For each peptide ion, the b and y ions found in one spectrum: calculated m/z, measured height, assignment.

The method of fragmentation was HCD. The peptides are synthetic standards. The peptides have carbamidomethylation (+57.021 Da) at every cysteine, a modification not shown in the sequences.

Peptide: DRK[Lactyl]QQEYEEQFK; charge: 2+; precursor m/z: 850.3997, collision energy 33
147.113 68 y1
272.135 15 b2
294.181 100 y2
422.198 13 y6(2+)
422.240 19 y3
429.209 19 b6(2+)
510.741 33 b7(2+)
551.282 32 y4
575.262 21 b8(2+)
600.310 19 b4
728.369 33 b5
792.886 63 y11(2+)
843.388 21 y6
857.411 73 b6
1020.474 44 b7
1149.517 59 b8
1278.560 87 b9
1406.618 76 b10
1553.687 35 b11

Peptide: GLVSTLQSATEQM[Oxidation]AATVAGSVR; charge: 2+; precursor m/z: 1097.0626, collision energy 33
171.113 31 b2
175.119 43 y1
270.181 34 b3
274.187 10 y2
357.213 12 b4
361.219 13 y3
418.241 63 y4
458.261 10 b5
489.278 100 y5
571.345 8 b6
588.346 39 y6
689.394 49 y7
760.431 37 y8
786.436 3 b8
831.468 47 y9
978.504 25 y10
1087.563 6 b11
1106.562 32 y11
1235.605 33 y12
1336.653 58 y13
1407.690 37 y14
1494.722 66 y15
1605.779 11 b16
1622.780 31 y16
1735.864 7 y17
1923.944 3 y19

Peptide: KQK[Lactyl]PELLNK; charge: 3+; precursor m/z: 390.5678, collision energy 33
147.113 56 y1
187.624 1 y3(2+)
229.142 3 b3(2+)
244.166 2 y4(2+)
257.161 6 b2
261.156 100 y2
277.668 3 b4(2+)
342.190 5 b5(2+)
357.213 33 y6(2+)
374.240 60 y3
398.732 13 b6(2+)
455.274 1 b7(2+)
457.271 13 y7(2+)
457.277 13 b3
487.324 47 y4
554.330 8 b4
616.366 22 y5
683.372 39 b5
713.419 86 y6
796.456 32 b6
909.540 5 b7

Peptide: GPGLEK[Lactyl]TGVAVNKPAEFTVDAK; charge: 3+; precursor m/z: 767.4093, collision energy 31
147.113 22 y1
155.081 33 b2
212.103 43 b3
218.150 58 y2
325.187 25 b4
333.177 19 y3
340.684 1 y6(2+)
378.200 1 b7(2+)
432.245 10 y4
454.230 15 b5
456.245 2 b9(2+)
489.251 19 y9(2+)
491.764 1 b10(2+)
533.293 6 y5
541.298 2 b11(2+)
553.298 8 y10(2+)
598.320 2 b12(2+)
610.320 6 y11(2+)
654.346 12 b6
659.854 3 y12(2+)
680.361 10 y6
695.372 6 y13(2+)
710.893 1 b14(2+)
744.906 4 y14(2+)
755.393 8 b7
773.417 17 y15(2+)
809.404 9 y7
812.415 7 b8
823.941 16 y16(2+)
880.441 13 y8
884.467 2 b17(2+)
911.483 8 b9
923.999 19 y17(2+)
977.494 100 y9
982.520 17 b10
984.525 3 b19(2+)
988.520 17 y18(2+)
1042.039 4 b20(2+)
1045.062 1 y19(2+)
1073.573 10 y20(2+)
1077.557 1 b21(2+)
1081.589 7 b11
1105.589 6 y10
1195.632 3 b12
1219.632 13 y11
1318.700 4 y12
1323.727 1 b13
1389.737 9 y13
1488.806 1 y14
1491.817 1 b15
1545.827 2 y15
1646.875 1 y16

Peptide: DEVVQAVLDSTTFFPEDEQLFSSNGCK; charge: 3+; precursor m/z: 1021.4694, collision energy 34
147.113 36 y1
245.077 100 b2
307.143 25 y2
344.145 61 b3
642.309 32 b6
652.272 72 y6
741.378 35 b7
799.340 60 y7
912.424 32 y8
969.489 22 b9
1510.648 85 y13

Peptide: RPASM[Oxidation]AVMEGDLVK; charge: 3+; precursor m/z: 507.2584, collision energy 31
147.113 100 y1
237.650 2 y4(2+)
246.181 16 y2
254.161 18 b2
280.136 30 b5(2+)
315.655 16 b6(2+)
359.265 13 y3
365.189 10 b7(2+)
396.202 14 y7(2+)
474.292 4 y4
481.255 2 y9(2+)
523.742 11 b10(2+)
531.314 25 y5
559.266 33 b5
630.303 66 b6
660.356 20 y6
729.371 25 b7
791.397 45 y7
860.412 7 b8
890.465 16 y8

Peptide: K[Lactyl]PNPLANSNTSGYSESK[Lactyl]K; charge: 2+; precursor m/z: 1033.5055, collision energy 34
147.113 56 y1
298.176 83 b2
347.229 32 y2
412.219 100 b3
434.261 47 y3
622.356 29 b5
650.336 45 y5
807.436 28 b7
870.420 46 y7
957.452 57 y8
1058.500 23 y9
1259.575 30 y11
1373.618 84 y12
1444.655 92 y13
1654.792 64 y15